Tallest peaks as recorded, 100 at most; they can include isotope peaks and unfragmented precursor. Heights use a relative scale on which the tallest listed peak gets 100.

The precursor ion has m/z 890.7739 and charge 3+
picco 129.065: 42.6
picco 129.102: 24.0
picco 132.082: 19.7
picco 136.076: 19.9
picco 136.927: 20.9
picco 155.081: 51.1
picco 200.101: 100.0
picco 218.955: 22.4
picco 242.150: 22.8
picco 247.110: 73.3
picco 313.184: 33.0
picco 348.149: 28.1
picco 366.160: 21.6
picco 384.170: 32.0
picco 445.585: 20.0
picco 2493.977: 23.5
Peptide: GAAIQASLIQEFDKEDIEQSIHPM (0.60); or none of these (0.40)
Neutral mass: 2669.300 Da
Peak annotations:
mz,ion
129.07,b2
200.10,b3
242.15,internal IQ
247.11,y2
313.18,b4
366.16,y3-H2O
384.17,y3

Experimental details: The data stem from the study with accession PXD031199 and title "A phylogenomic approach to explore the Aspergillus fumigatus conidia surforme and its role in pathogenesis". Recorded for this sample: material: conidial surface peptides (trypsin shaving); medium: potato dextrose agar. Enzyme: trypsin. Note that the instrument was Q Exactive HF.